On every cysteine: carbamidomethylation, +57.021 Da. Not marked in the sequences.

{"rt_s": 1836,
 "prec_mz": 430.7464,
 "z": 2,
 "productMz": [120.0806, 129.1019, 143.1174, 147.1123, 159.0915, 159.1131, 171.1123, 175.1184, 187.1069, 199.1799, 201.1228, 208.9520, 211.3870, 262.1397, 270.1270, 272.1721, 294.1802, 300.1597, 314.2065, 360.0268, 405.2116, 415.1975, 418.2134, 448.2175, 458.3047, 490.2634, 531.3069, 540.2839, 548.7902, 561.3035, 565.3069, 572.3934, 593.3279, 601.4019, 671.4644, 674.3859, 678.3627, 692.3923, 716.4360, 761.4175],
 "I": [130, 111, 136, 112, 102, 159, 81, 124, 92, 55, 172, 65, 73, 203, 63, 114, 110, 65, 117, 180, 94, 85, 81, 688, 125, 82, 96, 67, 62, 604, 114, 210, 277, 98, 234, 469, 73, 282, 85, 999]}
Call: VSLLWDK
Probability: 99%
Elemental formula: C41H65N9O11; Calculated monoisotopic mass: 859.4804 Da; Precursor error: -2.4 ppm; Share of listed intensity explained: 55%; Cleavages seen: 6 of 6; Source protein: SAC domain-containing protein (PPAR00522_LOCUS1288, A0A7S0URE1); Location: 355-361; Precursor neutral mass: 859.478 Da; Order not shown by the fragments: none
Peak assignments:
y1	147.1123
y2	262.1397
y3	448.2175
y4	561.3035
y5	674.3859
y6	761.4175
b2	187.1069
y1-H2O	129.1019
a2	159.1131
internal-SL	201.1228
internal-SLL	314.2065
internal-LWD	415.1975
immonium W	159.0915

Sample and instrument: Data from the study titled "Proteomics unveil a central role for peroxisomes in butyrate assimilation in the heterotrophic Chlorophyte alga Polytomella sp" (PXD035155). Organism of origin: Polytomella sp. SAG 198.80. Recorded for this sample: strain: SAG 198.80; material: cells; medium: HBP medium with butyrate (1 gC/L); time: exponential growth phase. Protein digestion was performed with trypsin. Instrument of acquisition: Q Exactive HF.